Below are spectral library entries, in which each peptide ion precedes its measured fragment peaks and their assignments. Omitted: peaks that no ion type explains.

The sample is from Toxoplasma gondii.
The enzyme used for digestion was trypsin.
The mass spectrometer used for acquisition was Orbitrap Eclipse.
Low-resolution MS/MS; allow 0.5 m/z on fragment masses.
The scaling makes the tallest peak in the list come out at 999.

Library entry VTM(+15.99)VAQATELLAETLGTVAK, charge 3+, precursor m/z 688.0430
147.1 373 y1
401.3 277 y4-NH3
429.4 242 b4-H2O
475.4 678 y5
476.4 296 y5 isotope
558.6 241 y11²⁺
588.4 347 y6
646.4 235 b6
717.5 318 b7
800.6 327 y8-H2O or b8-H2O
818.6 764 y8
819.6 473 y8 isotope
889.6 999 y9
890.6 714 y9 isotope
929.5 408 b9-H2O
947.6 435 b9
1002.7 475 y10
1003.6 251 y10 isotope
1060.7 267 b10
Match confidence: 0.99